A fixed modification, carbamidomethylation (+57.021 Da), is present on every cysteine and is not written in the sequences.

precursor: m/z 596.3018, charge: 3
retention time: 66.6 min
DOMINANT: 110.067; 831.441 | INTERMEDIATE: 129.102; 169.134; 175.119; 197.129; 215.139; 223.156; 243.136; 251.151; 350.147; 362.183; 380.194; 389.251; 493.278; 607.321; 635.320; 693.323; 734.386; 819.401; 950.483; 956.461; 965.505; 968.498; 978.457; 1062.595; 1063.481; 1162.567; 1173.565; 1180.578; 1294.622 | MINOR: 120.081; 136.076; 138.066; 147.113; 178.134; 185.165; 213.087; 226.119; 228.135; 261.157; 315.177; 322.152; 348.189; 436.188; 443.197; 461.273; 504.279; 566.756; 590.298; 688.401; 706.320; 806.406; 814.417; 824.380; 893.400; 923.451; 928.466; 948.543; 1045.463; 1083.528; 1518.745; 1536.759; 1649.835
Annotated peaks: 175.119 y1 +R | 389.251 y3 +TL | 504.279 y4 +D | 635.320 y5 +M | 734.386 y6 +V | 831.441 y7 +P | 968.498 y8 +H | 1083.528 y9 +D | 1180.578 y10 +P | 1294.622 y11 +N | 1536.759 y13 +EI | 1649.835 y14 +L | 251.151 b2 +HL | 380.194 b3 +E | 493.278 b4 +I | 607.321 b5 +N | 819.401 b7 +PD | 956.461 b8 +H | 814.417 y7-NH3 | 950.483 y8-H2O | 1162.567 y10-H2O | 1518.745 y13-H2O | 362.183 b3-H2O | 223.156 a2 | 928.466 a8 | 590.298 prec-H2O+++ | 169.134 int PV-CO | 197.129 int PV | 213.087 int PD | 215.139 int TL | 228.135 int IN | 243.136 int LE | 350.147 int PDH | 443.197 int PVMD
Sequences that fit: {"HLEINPDHPVMDTLR": "99%"}
Formula: C77H123N23O24S
Share of listed intensity explained: 72%
Bonds covered: 13 of 14
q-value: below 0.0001
Source protein: Heat shock protein 83 (g.26355, A0A1B6GXP7)
Residues whose order the peaks leave open: T13-L14

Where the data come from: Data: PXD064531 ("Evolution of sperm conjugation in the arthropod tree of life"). Proteins were cut into peptides with trypsin. Data acquired on Orbitrap Fusion Lumos.